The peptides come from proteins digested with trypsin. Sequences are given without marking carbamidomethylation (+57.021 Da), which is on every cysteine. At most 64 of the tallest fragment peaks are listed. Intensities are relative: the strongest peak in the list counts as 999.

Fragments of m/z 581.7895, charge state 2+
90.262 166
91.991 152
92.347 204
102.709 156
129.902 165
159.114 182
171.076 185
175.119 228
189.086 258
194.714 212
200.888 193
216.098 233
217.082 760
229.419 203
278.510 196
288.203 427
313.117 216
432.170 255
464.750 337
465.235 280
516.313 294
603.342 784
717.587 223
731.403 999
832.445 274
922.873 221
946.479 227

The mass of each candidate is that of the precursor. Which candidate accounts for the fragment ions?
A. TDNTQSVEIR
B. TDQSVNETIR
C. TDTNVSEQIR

TDNTQSVEIR, option A.

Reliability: 99%
What each peak is:
175.12 → y1
288.20 → y2
516.31 → y4
603.34 → y5
731.40 → y6
832.45 → y7
946.48 → y8
217.08 → b2
432.17 → b4
464.75 → y8-H2O++
465.24 → y8-NH3++
313.12 → b3-H2O
189.09 → a2
216.10 → internal-NT